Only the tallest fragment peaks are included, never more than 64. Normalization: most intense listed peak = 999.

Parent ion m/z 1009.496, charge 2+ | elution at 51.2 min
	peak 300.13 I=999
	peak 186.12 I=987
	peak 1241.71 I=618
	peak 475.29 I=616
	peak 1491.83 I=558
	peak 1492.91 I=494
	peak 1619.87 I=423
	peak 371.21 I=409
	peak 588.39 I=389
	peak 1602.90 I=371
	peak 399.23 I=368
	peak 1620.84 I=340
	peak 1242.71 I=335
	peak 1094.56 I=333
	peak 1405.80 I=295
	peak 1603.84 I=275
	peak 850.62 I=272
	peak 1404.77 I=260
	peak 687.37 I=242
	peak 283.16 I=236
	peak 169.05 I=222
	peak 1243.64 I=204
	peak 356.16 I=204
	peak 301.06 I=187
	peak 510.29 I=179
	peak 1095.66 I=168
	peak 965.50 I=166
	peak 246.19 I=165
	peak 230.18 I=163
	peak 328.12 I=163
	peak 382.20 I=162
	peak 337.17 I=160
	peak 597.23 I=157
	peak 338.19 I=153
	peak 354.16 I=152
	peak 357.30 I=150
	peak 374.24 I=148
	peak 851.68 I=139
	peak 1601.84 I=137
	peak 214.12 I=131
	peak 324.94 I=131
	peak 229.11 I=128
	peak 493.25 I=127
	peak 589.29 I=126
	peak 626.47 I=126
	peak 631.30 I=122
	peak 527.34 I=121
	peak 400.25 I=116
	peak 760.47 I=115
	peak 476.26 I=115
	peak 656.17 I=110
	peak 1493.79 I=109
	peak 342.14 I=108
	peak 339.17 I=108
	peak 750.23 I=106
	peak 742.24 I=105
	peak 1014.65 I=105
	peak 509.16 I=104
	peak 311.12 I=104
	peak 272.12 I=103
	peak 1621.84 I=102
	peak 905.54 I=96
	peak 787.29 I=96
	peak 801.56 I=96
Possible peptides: {"ANNVQSYFEDYVLTQVK": "99%"}
Matched intensity: 72%
Bonds covered: 14 of 16
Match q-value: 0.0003
Protein: Penicillin-binding protein 1A (Ccel_2876, B8I870)
Residues: 295-311
Taxon: Ruminiclostridium cellulolyticum
Observed mass: 2016.977 Da
Fragment assignments: 169.05 (b2-NH3+), 186.12 (b2+), 229.11 (y2-NH3+), 246.19 (y2+), 272.12 (a3+), 283.16 (b3-NH3+), 300.13 (b3+), 356.16 (y3-H2O+), 371.21 (a4+), 374.24 (y3+), 382.20 (b4-NH3+), 399.23 (b4+), 400.25 (b4+ M+1), 475.29 (y4+), 476.26 (y4+ M+1), 510.29 (b5-NH3+), 527.34 (b5+), 588.39 (y5+), 589.29 (y5+ M+1), 597.23 (b6-NH3+), 687.37 (y6+), 760.47 (b7-NH3+), 801.56 (y13-H2O++), 850.62 (y7+), 851.68 (y7+ M+1), 965.50 (y8+), 1094.56 (y9+), 1095.66 (y9+ M+1), 1241.71 (y10+), 1242.71 (y10+ M+1), 1404.77 (y11+), 1491.83 (y12+), 1492.91 (y12+ M+1), 1601.84 (y13-H2O+), 1619.87 (y13+), 1620.84 (y13+ M+1)

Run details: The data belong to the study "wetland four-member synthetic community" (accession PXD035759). Cell pellets lysed in SDS/DTT buffer at 60 °C, TCA/acetone precipitation, filter-aided sample preparation with Trypsin/LysC digestion; 2D-LC-MS/MS, label-free, on an Orbitrap instrument. Experimental condition: organism: Ruminiclostridium cellulolyticum + Desulfovibrio vulgaris + Methanospirillum hungatei + Methanosaeta concilii; strain: H10 + Hildenborough + JF-1 + GP6; material: cells (quad-culture cell pellet); medium: modified VM medium with 10 g/L cellulose. Cleavage enzyme: trypsin. Note that the data were acquired on LTQ Orbitrap Elite with HCD fragmentation. Fragment tolerance: 0.5 m/z.